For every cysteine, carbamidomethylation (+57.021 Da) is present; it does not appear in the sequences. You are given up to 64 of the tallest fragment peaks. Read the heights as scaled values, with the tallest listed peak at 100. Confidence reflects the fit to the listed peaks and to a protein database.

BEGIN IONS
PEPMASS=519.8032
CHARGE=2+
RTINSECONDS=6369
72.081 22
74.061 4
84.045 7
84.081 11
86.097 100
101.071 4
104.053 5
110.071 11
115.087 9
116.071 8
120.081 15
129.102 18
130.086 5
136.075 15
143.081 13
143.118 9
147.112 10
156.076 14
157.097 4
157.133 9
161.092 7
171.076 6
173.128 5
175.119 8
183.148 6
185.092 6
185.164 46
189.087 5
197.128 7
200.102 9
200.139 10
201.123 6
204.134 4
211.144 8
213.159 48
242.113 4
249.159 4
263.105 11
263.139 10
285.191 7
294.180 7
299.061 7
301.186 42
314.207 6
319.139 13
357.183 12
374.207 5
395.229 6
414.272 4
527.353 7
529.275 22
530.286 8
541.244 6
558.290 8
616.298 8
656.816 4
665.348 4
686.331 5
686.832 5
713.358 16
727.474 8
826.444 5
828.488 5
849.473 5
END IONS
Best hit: LVLPSPLYH (high, 99%)
Calculated monoisotopic mass: 1037.5910 Da
Precursor mass error: +0.8 ppm
Explained intensity: 50%
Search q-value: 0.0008
Protein: Medium-chain acyl-CoA ligase ACSF2, mitochondrial (Acsf2, Q8VCW8)
Position in protein: 303-311
Order not shown by the fragments: L1-V2, P4-S5, P6-L7
Annotated peaks: immonium V = 72.081 | immonium L/I = 86.097 | immonium H = 110.071 | immonium Y = 136.075 | y1 = 156.076 | int(PS-CO) = 157.097 | int(LP-CO) = 183.148 | int(PS) = 185.092 | a2 = 185.164 | int(LP) = 211.144 | b2 = 213.159 | y2 = 319.139 | y6(2+) = 357.183 | int(PLY) = 374.207 | int(LPSP) = 395.229 | y4 = 529.275 | int(PSPLY) = 558.290 | y6 = 713.358 | y7 = 826.444

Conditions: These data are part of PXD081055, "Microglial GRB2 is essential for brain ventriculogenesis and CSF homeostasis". Organism: Mus musculus. The study asks how loss of the adaptor protein GRB2 in microglia affects brain development and cerebrospinal fluid homeostasis. Whole brains from control (Grb2 fl/fl) mice and hydrocephalic mice with microglia-specific Grb2 deletion (Cx3cr1-Cre Grb2 fl/fl) were compared by label-free proteomics. Sample details: material: whole brain; genotype: wild type (Grb2 fl/fl control). The proteins were cleaved with trypsin. The spectra come from Q Exactive Plus, and fragmentation was by HCD.